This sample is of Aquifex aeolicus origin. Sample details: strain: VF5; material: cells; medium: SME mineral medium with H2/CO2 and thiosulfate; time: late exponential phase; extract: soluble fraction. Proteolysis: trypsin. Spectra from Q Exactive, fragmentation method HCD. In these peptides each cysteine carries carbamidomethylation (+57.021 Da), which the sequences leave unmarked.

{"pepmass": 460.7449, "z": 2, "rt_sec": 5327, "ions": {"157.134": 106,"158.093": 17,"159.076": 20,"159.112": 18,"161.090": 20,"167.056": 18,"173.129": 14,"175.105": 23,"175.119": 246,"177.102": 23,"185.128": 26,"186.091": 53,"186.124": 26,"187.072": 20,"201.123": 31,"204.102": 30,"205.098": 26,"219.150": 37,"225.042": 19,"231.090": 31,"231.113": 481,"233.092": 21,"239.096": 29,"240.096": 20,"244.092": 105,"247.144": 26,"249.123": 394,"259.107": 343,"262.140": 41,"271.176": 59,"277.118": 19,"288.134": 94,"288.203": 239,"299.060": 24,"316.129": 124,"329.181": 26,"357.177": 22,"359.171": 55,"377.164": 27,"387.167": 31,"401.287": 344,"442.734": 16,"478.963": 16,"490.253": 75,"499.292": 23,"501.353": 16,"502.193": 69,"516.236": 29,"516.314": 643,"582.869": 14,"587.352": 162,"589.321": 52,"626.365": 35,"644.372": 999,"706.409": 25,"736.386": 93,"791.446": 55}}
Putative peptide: EFGADILR
Probability: 99%
Modifications: none | Formula: C41H65N11O13 | Calculated mass: 919.4763 Da | Error: -1.2 ppm | Backbone bonds with an ion: 7 of 7 | From protein: Isoleucine--tRNA ligase (ileS, O66651) | Protein's organism: Aquifex aeolicus | Precursor neutral mass: 919.475 Da
Interpreted peaks: 158.093 y1-NH3; 159.076 AD-CO internal; 175.119 y1; 177.102 FG-CO internal; 187.072 AD internal; 205.098 FG internal; 244.092 GAD internal; 249.123 a2; 259.107 b2-H2O; 271.176 y2-NH3; 277.118 b2; 288.203 y2; 316.129 b3-H2O; 357.177 GADI internal; 387.167 b4-H2O; 401.287 y3; 499.292 y4-NH3; 502.193 b5-H2O; 516.314 y4; 587.352 y5; 626.365 y6-H2O; 644.372 y6; 791.446 y7
Probably mixed in: ALFVIDDK, charge 2, m/z 460.76; its peaks: 185.128 b2; 262.140 y2; 377.164 y3; 490.253 y4; 589.321 y5; 736.386 y6